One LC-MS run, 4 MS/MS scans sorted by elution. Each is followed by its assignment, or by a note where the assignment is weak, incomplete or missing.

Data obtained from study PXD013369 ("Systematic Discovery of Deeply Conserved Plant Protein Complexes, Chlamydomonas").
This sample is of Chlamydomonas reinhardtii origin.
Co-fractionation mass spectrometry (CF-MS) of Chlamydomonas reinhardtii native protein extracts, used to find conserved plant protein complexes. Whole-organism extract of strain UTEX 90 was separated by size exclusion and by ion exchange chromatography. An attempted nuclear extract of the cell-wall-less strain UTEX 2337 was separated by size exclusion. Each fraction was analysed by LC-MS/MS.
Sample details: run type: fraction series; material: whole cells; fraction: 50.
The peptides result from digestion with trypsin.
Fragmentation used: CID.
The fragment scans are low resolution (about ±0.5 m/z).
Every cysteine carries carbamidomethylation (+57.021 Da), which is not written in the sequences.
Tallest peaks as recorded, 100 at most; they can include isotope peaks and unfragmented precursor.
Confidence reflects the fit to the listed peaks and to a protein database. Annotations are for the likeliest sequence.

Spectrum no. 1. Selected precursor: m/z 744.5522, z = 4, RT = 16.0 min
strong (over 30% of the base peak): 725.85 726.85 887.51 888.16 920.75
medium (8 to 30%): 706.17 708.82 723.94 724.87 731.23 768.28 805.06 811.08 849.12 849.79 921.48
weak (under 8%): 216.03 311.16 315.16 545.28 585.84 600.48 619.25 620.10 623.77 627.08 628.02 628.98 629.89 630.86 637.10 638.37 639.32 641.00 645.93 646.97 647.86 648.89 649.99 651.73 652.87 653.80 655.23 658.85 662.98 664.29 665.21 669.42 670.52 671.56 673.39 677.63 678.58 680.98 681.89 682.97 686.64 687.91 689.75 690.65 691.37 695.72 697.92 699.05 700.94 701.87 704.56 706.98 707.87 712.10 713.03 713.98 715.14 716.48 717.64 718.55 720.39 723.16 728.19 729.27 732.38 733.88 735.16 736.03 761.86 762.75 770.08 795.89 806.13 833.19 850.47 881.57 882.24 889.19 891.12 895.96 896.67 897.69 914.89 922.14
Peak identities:
315.16  b3
655.23  b6-H2O
673.39  b6
768.28  y20 3+
805.06  y21-H2O 3+ or y21-NH3 3+
811.08  y21 3+
849.12  y22 3+
887.51  y23 3+
920.75  y24 3+
Potential peptides:
1) SQVDDQGQCTGHCCGNPCNAKPCPAR with an M+1 precursor, probability 0.55

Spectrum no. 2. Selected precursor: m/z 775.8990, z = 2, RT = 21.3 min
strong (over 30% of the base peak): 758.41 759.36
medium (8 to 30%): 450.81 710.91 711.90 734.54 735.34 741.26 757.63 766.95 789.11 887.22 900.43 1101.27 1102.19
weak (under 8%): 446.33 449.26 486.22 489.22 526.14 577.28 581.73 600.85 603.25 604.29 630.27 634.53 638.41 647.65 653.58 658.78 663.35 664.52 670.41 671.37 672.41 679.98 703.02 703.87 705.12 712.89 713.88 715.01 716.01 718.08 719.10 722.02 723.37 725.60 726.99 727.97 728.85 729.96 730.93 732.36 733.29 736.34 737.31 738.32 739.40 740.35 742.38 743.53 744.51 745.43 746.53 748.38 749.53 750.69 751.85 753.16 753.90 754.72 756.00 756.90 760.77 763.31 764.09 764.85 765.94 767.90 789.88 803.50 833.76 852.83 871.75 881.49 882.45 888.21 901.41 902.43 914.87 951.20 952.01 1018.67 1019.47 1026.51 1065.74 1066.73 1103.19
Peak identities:
663.35  y5
670.41  b6
723.37  b7-H2O
741.26  b7
742.38  b7 isotope
766.95  precursor-H2O 2+
Potential peptides:
1) AYVAQHAFHHLEK, probability 0.70

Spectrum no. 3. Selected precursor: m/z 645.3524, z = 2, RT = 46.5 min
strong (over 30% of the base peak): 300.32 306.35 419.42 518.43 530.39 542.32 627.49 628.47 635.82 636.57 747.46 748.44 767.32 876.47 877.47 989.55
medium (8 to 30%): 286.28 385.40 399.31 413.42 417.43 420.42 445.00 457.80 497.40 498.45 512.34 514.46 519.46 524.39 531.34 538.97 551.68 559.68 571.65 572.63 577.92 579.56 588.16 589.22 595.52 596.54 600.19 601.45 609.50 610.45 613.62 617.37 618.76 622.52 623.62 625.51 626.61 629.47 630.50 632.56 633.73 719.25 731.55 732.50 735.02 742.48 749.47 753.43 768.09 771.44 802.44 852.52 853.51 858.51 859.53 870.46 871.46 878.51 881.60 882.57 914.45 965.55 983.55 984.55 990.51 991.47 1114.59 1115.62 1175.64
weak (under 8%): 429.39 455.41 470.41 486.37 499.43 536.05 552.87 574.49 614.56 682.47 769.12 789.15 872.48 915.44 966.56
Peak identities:
300.32  b3
306.35  y2
413.42  b4
419.42  y3
420.42  y3 isotope
486.37  y8-H2O 2+
518.43  y4
519.46  y4 isotope
542.32  b5
635.82  precursor-H2O 2+
747.46  y6
748.44  y6 isotope
753.43  b7-H2O
771.44  b7
852.52  b8-H2O
853.51  b8-NH3
858.51  y7-H2O
870.46  b8
871.46  b8 isotope
876.47  y7
877.47  y7 isotope
965.55  b9-H2O
983.55  b9
984.55  b9 isotope
989.55  y8
990.51  y8 isotope
1114.59  b10
1175.64  y10
Potential peptides:
1) LGELETQVLMR with an M+1 precursor, probability 0.99

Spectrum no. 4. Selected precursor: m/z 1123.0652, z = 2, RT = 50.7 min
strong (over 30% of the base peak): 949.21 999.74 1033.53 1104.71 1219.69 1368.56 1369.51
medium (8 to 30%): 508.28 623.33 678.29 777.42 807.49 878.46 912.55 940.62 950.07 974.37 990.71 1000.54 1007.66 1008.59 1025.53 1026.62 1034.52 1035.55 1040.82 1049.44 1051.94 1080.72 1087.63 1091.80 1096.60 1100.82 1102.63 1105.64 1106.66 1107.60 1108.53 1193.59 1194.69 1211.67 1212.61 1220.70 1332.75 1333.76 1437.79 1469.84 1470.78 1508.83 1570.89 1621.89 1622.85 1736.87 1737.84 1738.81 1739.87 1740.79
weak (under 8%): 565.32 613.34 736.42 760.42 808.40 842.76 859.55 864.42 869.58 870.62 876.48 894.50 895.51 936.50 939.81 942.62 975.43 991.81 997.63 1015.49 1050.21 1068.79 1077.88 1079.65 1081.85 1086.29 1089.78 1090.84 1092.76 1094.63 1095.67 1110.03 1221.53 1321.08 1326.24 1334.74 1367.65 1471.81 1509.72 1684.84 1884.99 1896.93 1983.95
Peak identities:
508.28  y4
623.33  y5
736.42  y6
807.49  y7
808.40  y7 isotope
894.50  b8-H2O
895.51  b8-NH3
912.55  b8
936.50  y8
949.21  y17 2+
990.71  y18-H2O 2+
997.63  a9
999.74  y18 2+
1007.66  b9-H2O
1015.49  y9-H2O
1025.53  b9
1026.62  b9 isotope
1033.53  y9
1034.52  y9 isotope
1096.60  a10
1102.63  y10-H2O
1193.59  b11-H2O
1194.69  b11-H2O isotope
1211.67  b11
1212.61  b11 isotope
1219.69  y11
1220.70  y11 isotope
1332.75  y12
1333.76  y12 isotope
1437.79  b13
1469.84  y13
1470.78  y13 isotope
1508.83  b14
1509.72  b14 isotope
1570.89  y14
1621.89  b15
1622.85  b15 isotope
1684.84  y15
1736.87  b16
1896.93  y17
Potential peptides:
1) FVTPDNTHLVSPEAIDFVDK with an M+1 precursor, probability 0.99